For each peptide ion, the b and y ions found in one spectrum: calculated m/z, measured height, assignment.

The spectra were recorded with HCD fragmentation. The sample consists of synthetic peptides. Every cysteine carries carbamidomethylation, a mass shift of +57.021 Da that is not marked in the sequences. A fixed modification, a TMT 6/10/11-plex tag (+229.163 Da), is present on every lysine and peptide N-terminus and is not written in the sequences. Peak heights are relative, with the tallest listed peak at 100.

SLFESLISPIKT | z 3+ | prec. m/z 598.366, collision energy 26
344.234/42 y4(2+)
387.750/29 y5(2+)
477.323/16 y2
687.460/100 y4
706.397/11 b4
774.492/75 y5
793.429/45 b5
887.576/16 y6
906.513/97 b6
1019.597/32 b7
1106.630/21 b8

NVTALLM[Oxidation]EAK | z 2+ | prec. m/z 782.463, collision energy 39
344.213/100 b1
376.276/80 y1
443.282/65 b2
447.313/61 y2
544.329/58 b3
576.355/33 y3
615.366/86 b4
723.391/7 y4
728.450/94 b5
836.475/6 y5
841.534/47 b6
949.559/4 y6
988.570/3 b7
1020.596/5 y7
1117.612/3 b8
1121.644/2 y8
1188.650/3 b9

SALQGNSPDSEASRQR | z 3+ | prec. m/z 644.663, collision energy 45
175.119/38 y1
230.143/2 y3(2+)
273.659/3 y4(2+)
303.178/16 y2
309.178/20 y5(2+)
317.202/36 b1
373.699/3 y6(2+)
388.239/100 b2
417.215/48 y7(2+)
459.279/1 y3
474.728/2 y8(2+)
501.323/94 b3
523.255/10 y9(2+)
546.311/3 y4
566.771/4 y10(2+)
617.348/7 y5
629.382/45 b4
652.303/3 y12(2+)
686.403/38 b5
772.874/2 y14(2+)
800.446/22 b6
808.393/2 y15(2+)
815.405/4 b14(2+)
833.422/12 y7
879.434/2 b15(2+)
887.478/8 b7
948.449/2 y8
1045.502/4 y9
1099.558/3 b9
1132.534/2 y10
1303.599/2 y12